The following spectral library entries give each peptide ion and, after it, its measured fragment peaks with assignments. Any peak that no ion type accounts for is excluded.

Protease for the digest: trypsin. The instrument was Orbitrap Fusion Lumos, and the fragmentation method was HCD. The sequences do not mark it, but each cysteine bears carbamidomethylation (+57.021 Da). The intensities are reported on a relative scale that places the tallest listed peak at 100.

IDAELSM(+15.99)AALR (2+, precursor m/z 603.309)
175.118 50 y1
187.070 9 internal-DA
201.086 15 internal-AE
201.122 37 a2
229.117 88 b2
271.175 13 y2-NH3
288.201 15 y2
300.154 33 b3
316.112 53 internal-DAE
342.211 9 y3-NH3
359.238 40 y3
401.201 11 a4
429.195 34 b4
430.274 19 y4
513.312 11 y5-CH4SO
577.309 21 y5
600.342 70 y6-CH4SO
664.340 100 y6
713.426 52 y7-CH4SO
777.423 73 y7
842.467 28 y8-CH4SO
906.464 35 y8
913.502 53 y9-CH4SO
977.500 58 y9
1028.527 42 y10-CH4SO
1092.526 47 y10
Match probability: 99%

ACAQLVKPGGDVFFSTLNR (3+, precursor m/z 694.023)
200.102 11 internal-AQ
204.079 9 a2
212.102 11 internal-PGG
228.169 9 internal-VK
232.074 29 b2
242.149 8 internal-QL
303.111 10 b3
313.185 25 internal-AQL
327.128 9 internal-PGGD
360.131 7 internal-CAQ
431.169 8 b4
503.291 12 y4
544.252 9 b5
590.323 49 y5
643.319 9 b6
655.328 19 y12(2+)
719.375 32 y13(2+)
737.390 46 y6
880.972 10 y16-NH3(2+)
884.458 38 y7
924.996 16 y17(2+)
983.525 11 y8
1097.535 11 b11
1212.593 9 y11
1309.646 100 y12
1437.739 12 y13
Match probability: 99%

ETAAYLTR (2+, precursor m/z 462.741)
115.086 4 internal-AA-CO
136.075 22 imm(Y)
143.081 4 internal-AA
145.096 5 internal-TA-CO
158.091 4 y1-NH3
173.091 4 internal-TA
175.118 21 y1
203.101 15 a2
207.111 8 internal-AY-CO
213.086 18 b2-H2O
215.138 5 internal-LT
231.096 6 b2
235.106 3 internal-AY
249.158 10 internal-YL-CO
259.138 13 y2-NH3
276.165 27 y2
276.659 3 y4(2+)
277.153 3 internal-YL
284.122 24 b3-H2O
306.143 5 internal-AAY
355.159 15 b4-H2O
372.222 7 y3-NH3
389.249 66 y3
535.284 5 y4-NH3
552.311 100 y4
623.347 68 y5
694.384 75 y6
795.432 7 y7
Match probability: 99%

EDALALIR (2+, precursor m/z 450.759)
157.132 7 internal-AL-CO
175.118 23 y1
185.127 7 internal-AL
217.081 10 a2
227.065 10 b2-H2O
245.075 13 b2
256.164 4 internal-ALA
271.175 10 y2-NH3
288.201 15 y2
298.101 5 b3-H2O
298.211 3 internal-LAL
316.113 8 b3
384.259 4 y3-NH3
401.285 33 y3
411.185 4 b4-H2O
455.296 5 y4-NH3
472.322 100 y4
585.406 31 y5
656.442 23 y6
771.467 6 y7
Match probability: 99%

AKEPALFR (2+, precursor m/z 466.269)
169.096 2 internal-PA
175.118 7 y1
183.111 2 b2-NH3
200.138 16 b2
240.133 5 b5-H2O(2+)
282.179 4 internal-PAL
302.182 4 y5(2+)
305.159 3 y2-NH3
311.170 6 b3-H2O
322.185 4 y2
329.180 20 b3
418.242 1 y3-NH3
429.247 1 internal-PALF
430.750 1 y7(2+)
435.269 3 y3
506.305 6 y4
586.332 4 y5-NH3
603.357 100 y5
714.388 8 y6-H2O
732.399 40 y6
Match probability: 99%